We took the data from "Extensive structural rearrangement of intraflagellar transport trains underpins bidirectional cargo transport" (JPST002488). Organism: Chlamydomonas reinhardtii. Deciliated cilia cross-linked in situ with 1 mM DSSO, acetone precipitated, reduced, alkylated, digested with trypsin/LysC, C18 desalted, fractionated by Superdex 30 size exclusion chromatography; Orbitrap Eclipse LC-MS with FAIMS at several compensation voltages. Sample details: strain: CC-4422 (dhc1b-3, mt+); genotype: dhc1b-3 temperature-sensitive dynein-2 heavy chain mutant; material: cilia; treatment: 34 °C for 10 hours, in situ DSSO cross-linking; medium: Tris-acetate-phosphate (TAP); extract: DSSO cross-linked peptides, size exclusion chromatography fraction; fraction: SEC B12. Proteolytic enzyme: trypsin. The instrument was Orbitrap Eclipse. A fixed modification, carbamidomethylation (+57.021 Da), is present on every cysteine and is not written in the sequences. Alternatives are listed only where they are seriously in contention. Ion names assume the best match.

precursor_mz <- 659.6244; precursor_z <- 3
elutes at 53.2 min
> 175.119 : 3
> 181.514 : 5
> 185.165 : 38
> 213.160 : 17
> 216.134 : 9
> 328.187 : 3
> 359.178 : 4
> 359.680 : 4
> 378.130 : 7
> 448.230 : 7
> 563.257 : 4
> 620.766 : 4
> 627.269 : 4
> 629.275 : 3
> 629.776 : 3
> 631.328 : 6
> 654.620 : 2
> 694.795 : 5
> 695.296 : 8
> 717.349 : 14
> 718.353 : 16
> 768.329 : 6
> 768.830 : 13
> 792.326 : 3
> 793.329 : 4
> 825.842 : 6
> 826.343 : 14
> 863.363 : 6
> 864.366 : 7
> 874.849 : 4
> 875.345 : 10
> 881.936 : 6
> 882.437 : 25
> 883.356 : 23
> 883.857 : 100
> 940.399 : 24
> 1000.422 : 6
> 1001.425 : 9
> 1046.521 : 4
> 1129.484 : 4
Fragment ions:
* 175.12 = y1
* 448.23 = y3
* 563.26 = y4
* 792.33 = y6
* 863.36 = y7
* 1000.42 = y8
* 213.16 = b2
* 328.19 = b3
* 185.17 = a2
Sequence: VLDDFMQQHANDDSWR (0.99)
PTMs: none | Mass error: +1.6 ppm | Bonds covered: 8 of 15 | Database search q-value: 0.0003 | Protein: Uncharacterized protein (CHLRE_17g728150v5, A8J6T1) | Residues: 99-114 | Organism: Chlamydomonas reinhardtii | Precursor neutral mass: 1975.851 Da | Order taken from the database: V1-L2, D4-Q8, N11-D12, S14-W15